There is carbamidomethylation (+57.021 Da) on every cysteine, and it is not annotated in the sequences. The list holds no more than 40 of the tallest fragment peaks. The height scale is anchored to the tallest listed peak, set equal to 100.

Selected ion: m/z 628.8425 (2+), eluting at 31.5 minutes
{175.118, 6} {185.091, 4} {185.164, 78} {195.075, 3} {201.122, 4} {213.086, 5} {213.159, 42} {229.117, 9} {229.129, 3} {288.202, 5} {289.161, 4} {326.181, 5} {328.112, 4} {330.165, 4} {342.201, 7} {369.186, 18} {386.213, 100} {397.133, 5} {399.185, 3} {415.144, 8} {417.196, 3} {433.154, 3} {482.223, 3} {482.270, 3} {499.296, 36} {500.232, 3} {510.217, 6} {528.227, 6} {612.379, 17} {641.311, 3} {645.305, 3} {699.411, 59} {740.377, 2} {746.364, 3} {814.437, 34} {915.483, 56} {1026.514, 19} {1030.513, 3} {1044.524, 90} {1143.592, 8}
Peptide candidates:
1) IVETDSIIPGGR | 99%
Bonds covered: 10 of 11
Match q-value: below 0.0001
From protein: Polyphosphate kinase (ppk, A5FB84)
Precursor neutral mass: 1255.670 Da
Explained peaks:
  386.213 y4
  1044.524 y10
  185.164 a2
  699.411 y7
  915.483 y9
  213.159 b2
  499.296 y5
  814.437 y8
  1026.514 y10-H2O
  369.186 y4-NH3
  612.379 y6
  229.117 int(VE)
  1143.592 y11
  342.201 b3
  175.118 y1
  201.122 int(SI)
  289.161 y3
  330.165 int(VET)
  482.270 y5-NH3
  417.196 int(TDSI)
  645.305 b6
  433.154 int(ETDS)
  740.377 b7-H2O

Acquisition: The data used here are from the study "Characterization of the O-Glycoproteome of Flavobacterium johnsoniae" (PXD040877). Source organism: Flavobacterium johnsoniae UW101. The digesting enzyme was trypsin. The data come from Orbitrap Fusion Lumos.